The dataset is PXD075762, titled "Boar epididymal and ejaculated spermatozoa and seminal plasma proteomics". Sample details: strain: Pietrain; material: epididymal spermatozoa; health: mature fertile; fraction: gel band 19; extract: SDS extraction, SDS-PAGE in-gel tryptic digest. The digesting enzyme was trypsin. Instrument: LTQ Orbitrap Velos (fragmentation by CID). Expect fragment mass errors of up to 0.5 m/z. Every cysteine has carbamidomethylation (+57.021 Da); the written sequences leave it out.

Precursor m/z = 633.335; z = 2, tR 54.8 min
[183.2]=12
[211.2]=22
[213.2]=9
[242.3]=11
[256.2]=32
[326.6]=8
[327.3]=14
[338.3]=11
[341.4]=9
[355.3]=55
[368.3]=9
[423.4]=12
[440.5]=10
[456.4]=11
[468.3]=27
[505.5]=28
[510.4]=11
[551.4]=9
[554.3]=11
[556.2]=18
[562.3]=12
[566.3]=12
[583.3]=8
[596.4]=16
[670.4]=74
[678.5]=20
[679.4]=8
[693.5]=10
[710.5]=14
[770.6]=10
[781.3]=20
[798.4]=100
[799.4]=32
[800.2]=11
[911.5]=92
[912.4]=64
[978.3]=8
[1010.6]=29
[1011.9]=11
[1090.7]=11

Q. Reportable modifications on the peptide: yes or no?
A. Yes, the peptide is modified: dioxidation on W8.

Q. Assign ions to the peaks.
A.
ion	m/z
y2	338.3
y3	556.2
y4	670.4
y5	798.4
y6	911.5
y6++	456.4
y7	1010.6
y8++	562.3
b3	256.2
b4	355.3
b5	468.3
b6	596.4
b7	710.5
y5-NH3	781.3
b7-NH3	693.5
a4	327.3
y5 isotope	799.4
y6 isotope	912.4

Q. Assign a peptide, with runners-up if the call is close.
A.
  AALVIQNW(diox)YR, highly likely